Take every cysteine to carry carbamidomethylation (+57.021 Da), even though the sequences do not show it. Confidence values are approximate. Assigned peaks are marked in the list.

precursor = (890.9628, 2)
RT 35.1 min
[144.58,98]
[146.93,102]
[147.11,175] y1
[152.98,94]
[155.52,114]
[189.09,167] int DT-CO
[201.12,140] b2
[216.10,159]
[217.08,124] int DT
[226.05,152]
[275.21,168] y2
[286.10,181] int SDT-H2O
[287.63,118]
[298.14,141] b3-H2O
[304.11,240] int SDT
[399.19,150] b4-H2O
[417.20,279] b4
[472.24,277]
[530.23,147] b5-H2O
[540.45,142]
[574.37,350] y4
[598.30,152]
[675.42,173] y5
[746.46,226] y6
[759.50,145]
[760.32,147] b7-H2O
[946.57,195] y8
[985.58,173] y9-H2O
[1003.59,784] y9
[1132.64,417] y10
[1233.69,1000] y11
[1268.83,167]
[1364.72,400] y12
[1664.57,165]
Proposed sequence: LSDTMTEGTVATWLKK
Confidence in the match: 99%
Not ruled out: none close
Modified residues: none
Precursor error: +1.9 ppm
Explained intensity: 75%
Bonds covered: 11 of 15
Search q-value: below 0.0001
Source protein: Dihydrolipoamide acetyltransferase component of pyruvate dehydrogenase complex (Fjoh_1552, A5FJN7)
Measured neutral mass: 1779.911 Da
Residues whose order the peaks leave open: L1-S2, D3-T4, T9-V10, W13-L14

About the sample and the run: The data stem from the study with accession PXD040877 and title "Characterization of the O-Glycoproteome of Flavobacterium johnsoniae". Sample origin: Flavobacterium johnsoniae UW101. Experimental condition: strain: UW101; extract: SDS-PAGE gel bands, trypsin digest. enzyme=trypsin. Source instrument: Orbitrap Fusion Lumos.